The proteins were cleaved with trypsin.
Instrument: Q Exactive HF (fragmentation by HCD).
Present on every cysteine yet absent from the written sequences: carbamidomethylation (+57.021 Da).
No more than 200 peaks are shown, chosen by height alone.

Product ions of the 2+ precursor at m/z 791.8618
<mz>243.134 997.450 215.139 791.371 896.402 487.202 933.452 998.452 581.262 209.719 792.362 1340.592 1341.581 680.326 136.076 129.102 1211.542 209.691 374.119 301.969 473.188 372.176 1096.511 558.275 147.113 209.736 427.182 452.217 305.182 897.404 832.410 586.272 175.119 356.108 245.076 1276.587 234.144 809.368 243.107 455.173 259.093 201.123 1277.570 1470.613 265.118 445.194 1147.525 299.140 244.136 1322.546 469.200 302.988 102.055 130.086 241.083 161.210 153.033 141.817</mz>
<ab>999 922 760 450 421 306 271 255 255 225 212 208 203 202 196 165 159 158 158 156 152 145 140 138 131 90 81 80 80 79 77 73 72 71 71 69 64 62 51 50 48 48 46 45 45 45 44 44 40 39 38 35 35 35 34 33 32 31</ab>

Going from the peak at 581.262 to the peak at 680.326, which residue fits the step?
That is a gap of 99.064, so it matches valine (V) (residue mass 99.068).

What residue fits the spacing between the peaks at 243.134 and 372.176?
Gap 129.042: glutamate (E), residue mass 129.043.

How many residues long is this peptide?
It contains 14 residues.

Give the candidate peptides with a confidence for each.
IEEDVTSEVEM[Oxidation]ASK
Conf.: 99%
Other candidates: none

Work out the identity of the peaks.
* 102.055 = imm. E
* 129.102 = y1-18
* 130.086 = y1-17
* 147.113 = y1
* 201.123 = internal-VT
* 215.139 = a2
* 234.144 = y2
* 241.083 = internal-EE-18
* 243.134 = b2
* 244.136 = b2 isotope
* 245.076 = internal-ED
* 259.093 = internal-EE
* 305.182 = y3
* 356.108 = internal-EED-18
* 372.176 = b3
* 374.119 = internal-EED
* 445.194 = internal-EDVT
* 452.217 = y4
* 473.188 = internal-EEDV
* 487.202 = b4
* 558.275 = a5
* 581.262 = y5
* 586.272 = b5
* 680.326 = y6
* 809.368 = y7
* 896.402 = y8
* 897.404 = y8 isotope
* 933.452 = y9-64
* 997.450 = y9
* 998.452 = y9 isotope
* 1096.511 = y10
* 1211.542 = y11
* 1276.587 = y12-64
* 1340.592 = y12

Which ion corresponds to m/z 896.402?
m/z 896.402, ion y8, the last 8 residues (SEVEMASK), charge 1+.

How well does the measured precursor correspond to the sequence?
The calculated m/z equals 791.8613; accordingly, the error equals +0.7 ppm.

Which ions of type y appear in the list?
y1, y2, y3, y4, y5, y6, y7, y8, y9, y10, y11 and y12.

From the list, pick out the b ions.
b2, b3, b4 and b5.